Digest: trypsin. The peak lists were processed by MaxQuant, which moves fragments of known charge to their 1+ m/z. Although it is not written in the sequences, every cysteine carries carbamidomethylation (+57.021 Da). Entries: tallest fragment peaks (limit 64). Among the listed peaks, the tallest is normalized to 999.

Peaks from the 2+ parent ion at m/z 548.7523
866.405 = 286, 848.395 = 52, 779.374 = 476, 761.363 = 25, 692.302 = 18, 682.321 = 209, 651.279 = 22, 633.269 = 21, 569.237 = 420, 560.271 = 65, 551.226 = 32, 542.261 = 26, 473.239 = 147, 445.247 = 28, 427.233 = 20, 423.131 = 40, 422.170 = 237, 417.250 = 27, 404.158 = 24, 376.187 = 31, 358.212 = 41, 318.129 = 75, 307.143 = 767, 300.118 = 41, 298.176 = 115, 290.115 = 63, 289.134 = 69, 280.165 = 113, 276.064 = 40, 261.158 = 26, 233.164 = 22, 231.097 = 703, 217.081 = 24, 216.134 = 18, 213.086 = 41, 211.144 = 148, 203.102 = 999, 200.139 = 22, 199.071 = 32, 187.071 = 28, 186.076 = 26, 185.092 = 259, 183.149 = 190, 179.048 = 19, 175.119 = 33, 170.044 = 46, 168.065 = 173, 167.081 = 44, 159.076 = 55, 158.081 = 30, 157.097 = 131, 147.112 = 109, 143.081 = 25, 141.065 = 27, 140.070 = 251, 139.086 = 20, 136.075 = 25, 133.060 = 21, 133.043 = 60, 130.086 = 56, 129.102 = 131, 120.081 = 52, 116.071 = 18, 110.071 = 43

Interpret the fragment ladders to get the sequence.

Precursor m/z 548.7523 at 2+ works out to 1095.490 Da neutral mass.

For the y series, read from the C-terminus and start from water plus a proton (19.018):
y1 147.112: +128.094 = K
y2 307.143: +160.031 = C(+57.02)
y3 422.170: +115.027 = D
y4 569.237: +147.067 = F
y5 682.321: +113.084 = L/I
y6 779.374: +97.053 = P
y7 866.405: +87.031 = S
Delta (MH+ - last y): 230.09 = a gap that may be E + T, or M + V (this step gives no order)

The b ladder begins at 1.007 (a proton) and is read from the N-terminus:
b2 231.097: +230.090 = a gap that may be E + T, or M + V (this step gives no order)
b3 318.129: +87.032 = S

Together the steps give [230.090]SPLFDCK, with each open stretch written as its mass. Leu and Ile weigh the same, so both are written L.

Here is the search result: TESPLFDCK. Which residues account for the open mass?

The gap of 230.090 is TE, calculated 230.090.
Whole peptide: calculated 1095.491 Da, measured 1095.490.

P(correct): 99%
Fragment ions:
203.102 → a2+
307.143 → y2+
231.097 → b2+
779.374 → y6+
569.237 → y4+
866.405 → y7+
185.092 → int. SP
422.170 → y3+
682.321 → y5+
183.149 → int. PL-CO
211.144 → int. PL
473.239 → int. PLFD
157.097 → int. SP-CO
129.102 → y1-H2O+
298.176 → int. SPL
280.165 → int. SPL-H2O
147.112 → y1+
318.129 → b3+
289.134 → y2-H2O+
290.115 → y2-NH3+
133.043 → Imm-C(cam)
130.086 → y1-NH3+
120.081 → Imm-F
848.395 → y7-H2O+
167.081 → int. SP-H2O
358.212 → int. PLF
213.086 → b2-H2O+
300.118 → b3-H2O+
276.064 → int. DC
423.131 → int. FDC
551.226 → y4-H2O+
199.071 → int. ES-H2O
376.187 → int. LFD
445.247 → int. SPLF
261.158 → int. LF
761.363 → y6-H2O+
217.081 → int. ES
404.158 → y3-H2O+
233.164 → int. LF-CO
633.269 → int. PLFDC